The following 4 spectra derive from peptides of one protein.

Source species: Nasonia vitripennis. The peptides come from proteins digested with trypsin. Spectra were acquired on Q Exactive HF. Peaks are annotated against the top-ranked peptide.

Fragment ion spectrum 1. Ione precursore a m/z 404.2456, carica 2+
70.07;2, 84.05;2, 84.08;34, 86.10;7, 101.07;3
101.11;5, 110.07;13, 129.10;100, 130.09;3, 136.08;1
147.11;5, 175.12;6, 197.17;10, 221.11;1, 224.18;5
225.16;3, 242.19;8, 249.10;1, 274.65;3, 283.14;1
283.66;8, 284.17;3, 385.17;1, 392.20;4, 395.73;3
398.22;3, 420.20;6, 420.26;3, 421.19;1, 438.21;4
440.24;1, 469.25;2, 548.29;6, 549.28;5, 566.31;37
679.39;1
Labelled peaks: 147.11 (y_1 +K) | 284.17 (y_2 +H) | 398.22 (y_3 +N) | 469.25 (y_4 +A) | 566.31 (y_5 +P) | 283.66 (y_5^2+) | 679.39 (y_6 +L) | 242.19 (b_2 +KL) | 129.10 (y_1-H2O) | 130.09 (y_1-NH3) | 549.28 (y_5-NH3) | 224.18 (b_2-H2O) | 225.16 (b_2-NH3) | 101.11 (a_1) | 395.73 (p-NH3^2+) | 283.14 (internal PAN) | 420.20 (internal PANH) | 70.07 (immonium P) | 84.08 (immonium K-NH3) | 86.10 (immonium L/I) | 110.07 (immonium H)
Interpretation: KLPANHK
Certainty: very high

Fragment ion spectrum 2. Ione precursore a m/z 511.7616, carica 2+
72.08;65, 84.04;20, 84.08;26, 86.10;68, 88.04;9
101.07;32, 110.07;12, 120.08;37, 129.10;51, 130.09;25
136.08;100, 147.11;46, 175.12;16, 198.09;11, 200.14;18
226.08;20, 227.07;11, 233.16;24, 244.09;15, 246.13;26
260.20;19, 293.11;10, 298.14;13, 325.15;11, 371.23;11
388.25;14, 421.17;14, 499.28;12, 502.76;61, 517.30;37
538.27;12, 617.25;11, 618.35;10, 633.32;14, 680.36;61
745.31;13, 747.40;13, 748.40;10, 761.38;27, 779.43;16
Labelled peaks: 147.11 (y_1 +K) | 260.20 (y_2 +L) | 388.25 (y_3 +Q) | 517.30 (y_4 +E) | 680.36 (y_5 +Y) | 779.43 (y_6 +V) | 244.09 (b_2 +QD) | 129.10 (y_1-H2O) | 130.09 (y_1-NH3) | 371.23 (y_3-NH3) | 499.28 (y_4-H2O) | 226.08 (b_2-H2O) | 227.07 (b_2-NH3) | 325.15 (b_3-H2O) | 617.25 (b_5-H2O) | 745.31 (b_6-H2O) | 101.07 (a_1) | 502.76 (p-H2O^2+) | 293.11 (internal YE) | 421.17 (internal YEQ) | 72.08 (immonium V) | 84.04 (immonium E-H2O) | 84.08 (immonium K-NH3) | 86.10 (immonium L/I) | 88.04 (immonium D) | 136.08 (immonium Y)
Interpretation: QDVYEQLK
Certainty: very high

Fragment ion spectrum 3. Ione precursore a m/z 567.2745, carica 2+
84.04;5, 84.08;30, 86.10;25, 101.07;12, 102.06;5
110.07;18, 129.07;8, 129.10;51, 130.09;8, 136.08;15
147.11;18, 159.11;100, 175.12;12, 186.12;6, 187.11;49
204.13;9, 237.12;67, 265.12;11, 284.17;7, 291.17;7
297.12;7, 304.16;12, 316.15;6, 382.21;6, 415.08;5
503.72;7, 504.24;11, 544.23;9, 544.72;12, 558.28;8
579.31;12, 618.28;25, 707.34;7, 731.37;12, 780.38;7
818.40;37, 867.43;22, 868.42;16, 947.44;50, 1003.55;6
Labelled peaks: 175.12 (y_1 +R) | 304.16 (y_2 +E) | 504.24 (y_4 +AE) | 618.28 (y_5 +N) | 731.37 (y_6 +L) | 818.40 (y_7 +S) | 947.44 (y_8 +E) | 187.11 (b_2 +SV) | 316.15 (b_3 +E) | 159.11 (a_2) | 84.04 (immonium E-H2O) | 86.10 (immonium L/I) | 102.06 (immonium E)
Interpretation: SVESLNAEER
Certainty: very high

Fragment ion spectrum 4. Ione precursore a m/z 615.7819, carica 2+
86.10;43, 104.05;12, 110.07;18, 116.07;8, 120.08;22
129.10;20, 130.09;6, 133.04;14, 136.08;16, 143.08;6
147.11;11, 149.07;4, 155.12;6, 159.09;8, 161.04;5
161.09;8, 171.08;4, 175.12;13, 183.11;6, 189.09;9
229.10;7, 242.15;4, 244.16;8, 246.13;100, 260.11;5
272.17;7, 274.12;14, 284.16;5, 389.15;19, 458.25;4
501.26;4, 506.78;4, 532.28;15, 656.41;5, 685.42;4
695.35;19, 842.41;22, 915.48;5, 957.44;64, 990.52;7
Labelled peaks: 175.12 (y_1 +R) | 532.28 (y_4 +TQQ) | 695.35 (y_5 +Y) | 842.41 (y_6 +F) | 957.44 (y_7 +D) | 274.12 (b_2 +C(cam)I) | 389.15 (b_3 +D) | 133.04 (a_1) | 246.13 (a_2) | 86.10 (immonium L/I) | 120.08 (immonium F) | 136.08 (immonium Y)
Interpretation: C(cam)IDFYTQQR
Certainty: very high

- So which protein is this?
  26S proteasome non-ATPase regulatory subunit 1 (100114985, A0A7M7LUF2).

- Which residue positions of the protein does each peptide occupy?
  CIDFYTQQR (105-113), KLPANHK (120-126), SVESLNAEER (325-334), QDVYEQLK (509-516).

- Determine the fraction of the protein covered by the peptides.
  The peptides include 34 of the 1008 residues of the protein (3%).